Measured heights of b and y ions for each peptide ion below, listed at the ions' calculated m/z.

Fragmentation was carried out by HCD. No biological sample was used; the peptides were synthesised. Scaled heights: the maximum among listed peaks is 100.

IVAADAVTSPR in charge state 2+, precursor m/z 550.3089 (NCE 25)
213.1598 46 b2
272.1717 3 y2
284.1969 16 b3
355.2340 4 b4
359.2037 7 y3
373.1956 1 y7²⁺
408.7141 1 y8²⁺
444.2327 3 y9²⁺
460.2514 16 y4
470.2609 4 b5
493.7669 4 y10²⁺
541.2980 5 b6
559.3198 12 y5
630.3569 12 y6
640.3665 2 b7
741.4141 1 b8
745.3839 23 y7
816.4210 22 y8
828.4462 1 b9
887.4581 100 y9
986.5266 6 y10

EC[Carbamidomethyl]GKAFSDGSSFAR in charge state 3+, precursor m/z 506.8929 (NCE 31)
175.1190 19 y1
240.6319 8 y4²⁺
246.1561 25 y2
284.1479 3 y5²⁺
290.0805 5 b2
393.2245 52 y3
480.2565 100 y4
546.2341 3 b5
567.2885 40 y5
586.7884 4 y11²⁺
615.2991 26 y12²⁺
624.3100 76 y6
695.3145 10 y13²⁺
739.3369 33 y7
826.3690 29 y8
895.3615 2 b8
973.4374 12 y9
1044.4745 11 y10

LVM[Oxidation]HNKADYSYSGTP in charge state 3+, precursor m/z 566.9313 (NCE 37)
116.0706 100 y1
213.1598 9 b2
217.1183 4 y2
360.1952 4 b3
463.2317 3 b8²⁺
497.2541 2 b4
544.7633 1 b9²⁺
588.2793 2 b10²⁺
611.2970 5 b5
713.3270 1 b12²⁺
810.4291 1 b7
925.4560 3 b8

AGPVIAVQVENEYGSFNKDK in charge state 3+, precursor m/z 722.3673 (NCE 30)
129.0659 7 b2
147.1128 13 y1
226.1186 45 b3
262.1397 14 y2
325.1870 59 b4
390.2347 8 y3
438.2711 26 b5
479.7351 5 y8²⁺
509.3082 11 b6
601.2778 8 y10²⁺
608.3766 16 b7
651.3461 8 y5
665.7991 7 y11²⁺
715.3333 17 y12²⁺
738.3781 9 y6
779.3626 35 y13²⁺
795.3995 37 y7
828.8969 52 y14²⁺
864.4154 100 y15²⁺
920.9574 91 y16²⁺
958.4629 25 y8
970.4916 58 y17²⁺
1019.0180 5 y18²⁺
1047.5287 3 y19²⁺
1087.5055 7 y9
1201.5483 18 y10
1330.5909 30 y11
1429.6594 18 y12
1557.7180 6 y13

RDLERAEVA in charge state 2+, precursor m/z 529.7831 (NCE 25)
189.1234 13 y2
272.1353 32 b2
371.2037 17 b6²⁺
435.7250 92 b7²⁺
485.2592 100 b8²⁺
514.2620 24 b4
545.3042 31 y5
787.4308 41 y7
902.4578 14 y8

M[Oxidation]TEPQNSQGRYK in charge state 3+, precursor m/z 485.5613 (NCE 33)
147.1128 17 y1
249.0903 17 b2
262.1530 2 y4²⁺
310.1761 3 y2
369.6983 6 y6²⁺
378.1329 7 b3
426.7198 6 y7²⁺
490.7491 8 y8²⁺
523.2987 18 y4
539.2755 100 y9²⁺
603.7968 10 y10²⁺
651.3573 13 y5
654.3206 7 y11²⁺
738.3893 15 y6
852.4323 20 y7
980.4908 4 y8
1077.5436 4 y9

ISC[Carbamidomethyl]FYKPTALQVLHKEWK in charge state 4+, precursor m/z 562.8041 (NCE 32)
147.1128 18 y1
201.1234 28 b2
243.1344 2 y5³⁺
333.1921 36 y2
361.1540 2 b3
364.1979 8 y5²⁺
420.7400 7 y6²⁺
462.2347 8 y3
470.2742 6 y7²⁺
483.9453 7 y12³⁺
526.6436 4 y13³⁺
534.3035 7 y8²⁺
534.7628 4 b9²⁺
580.9980 3 y14³⁺
590.3297 16 y4
590.8455 6 y9²⁺
626.3641 8 y10²⁺
630.0208 17 y15³⁺
676.8879 11 y11²⁺
683.3644 45 y16³⁺
701.3679 2 b17³⁺
712.3751 100 y17³⁺
725.4142 69 y12²⁺
727.3886 30 y5
789.4617 19 y13²⁺
799.3807 1 b6
840.4727 24 y6
870.9934 16 y14²⁺
896.4335 3 b7
939.5411 16 y7
944.5276 16 y15²⁺
1067.5996 7 y8
1068.5183 9 b9
1180.6837 2 y9
1251.7208 2 y10
1408.7294 2 b12

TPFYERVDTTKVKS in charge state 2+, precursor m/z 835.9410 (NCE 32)
199.1077 18 b2
234.1448 100 y2
333.2133 27 y3
346.1761 16 b3
669.8381 89 b11²⁺
719.3723 95 b12²⁺
783.4197 50 b13²⁺
785.4172 15 y13²⁺
1008.4785 46 b8
1109.5262 20 b9
1210.5739 34 b10
1338.6688 68 b11
1437.7373 33 b12